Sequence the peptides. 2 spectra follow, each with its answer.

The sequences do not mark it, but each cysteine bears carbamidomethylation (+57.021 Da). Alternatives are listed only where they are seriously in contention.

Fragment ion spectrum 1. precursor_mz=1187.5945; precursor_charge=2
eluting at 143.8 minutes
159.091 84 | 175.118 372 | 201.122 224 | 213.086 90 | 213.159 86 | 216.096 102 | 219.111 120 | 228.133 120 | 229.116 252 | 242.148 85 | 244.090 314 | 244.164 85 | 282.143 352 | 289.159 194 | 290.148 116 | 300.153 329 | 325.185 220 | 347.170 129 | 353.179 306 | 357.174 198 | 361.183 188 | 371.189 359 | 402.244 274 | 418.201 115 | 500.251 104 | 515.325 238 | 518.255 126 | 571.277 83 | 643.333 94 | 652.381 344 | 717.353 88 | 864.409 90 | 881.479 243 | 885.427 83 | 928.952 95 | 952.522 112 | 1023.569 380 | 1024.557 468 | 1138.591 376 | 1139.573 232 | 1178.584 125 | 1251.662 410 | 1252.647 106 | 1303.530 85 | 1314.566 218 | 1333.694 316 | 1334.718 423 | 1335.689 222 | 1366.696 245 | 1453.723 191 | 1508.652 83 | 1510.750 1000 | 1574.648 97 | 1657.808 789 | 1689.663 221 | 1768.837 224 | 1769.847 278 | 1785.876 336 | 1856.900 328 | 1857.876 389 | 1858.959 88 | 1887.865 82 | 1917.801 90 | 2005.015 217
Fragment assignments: 175.118: y1, 201.122: a2, 219.111: internal AF, 228.133: internal LN, 229.116: b2, 242.148: internal VAA, 282.143: b3-H2O, 289.159: y2, 290.148: internal AAF, 300.153: b3, 347.170: internal FAQ, 353.179: b4-H2O, 361.183: internal AAFA, 371.189: b4, 402.244: y3, 418.201: internal AFAQ, 500.251: b5-H2O, 515.325: y4, 518.255: b5, 571.277: b6-H2O, 652.381: y5, 717.353: b7, 864.409: b8, 881.479: y7, 928.952: y17++, 952.522: y8, 1023.569: y9, 1138.591: y10, 1178.584: p-H2O++, 1251.662: y11, 1366.696: y12, 1453.723: y13, 1510.750: y14, 1657.808: y15, 1768.837: y16-NH3, 1769.847: y16-NH3 isotope, 1785.876: y16, 1856.900: y17
Peptide candidates:
#1 EVAAFAQFGSDLDAATQHLLNR - high, 99%
Intensity explained: 67%

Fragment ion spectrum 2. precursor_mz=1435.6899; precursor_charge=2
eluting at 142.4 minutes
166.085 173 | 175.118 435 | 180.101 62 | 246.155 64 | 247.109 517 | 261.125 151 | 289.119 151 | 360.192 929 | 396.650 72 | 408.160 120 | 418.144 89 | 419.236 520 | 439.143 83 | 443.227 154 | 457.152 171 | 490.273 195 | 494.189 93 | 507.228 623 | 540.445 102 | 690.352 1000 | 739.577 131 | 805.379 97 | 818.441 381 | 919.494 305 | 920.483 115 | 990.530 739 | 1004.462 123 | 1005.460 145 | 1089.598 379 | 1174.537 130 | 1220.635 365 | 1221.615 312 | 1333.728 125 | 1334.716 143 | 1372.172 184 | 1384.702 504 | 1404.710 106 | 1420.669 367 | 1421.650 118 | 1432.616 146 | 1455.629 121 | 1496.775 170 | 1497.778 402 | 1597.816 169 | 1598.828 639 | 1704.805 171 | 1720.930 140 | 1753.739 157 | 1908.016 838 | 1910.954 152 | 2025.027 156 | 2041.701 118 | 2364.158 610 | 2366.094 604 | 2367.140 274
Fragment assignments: 175.118: y1, 419.236: y3, 457.152: internal PEDD, 490.273: y4, 818.441: y8, 919.494: y9, 990.530: y10, 1089.598: y11, 1220.635: y12, 1333.728: y13, 1496.775: y14, 1597.816: y15
Peptide candidates:
#1 VMLMPEDDPNMTYIMVATGTGIAPFR - fairly high, 90%
Intensity explained: 26%

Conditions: Proteolysis: trypsin. Fragmentation: HCD; instrument: Q Exactive.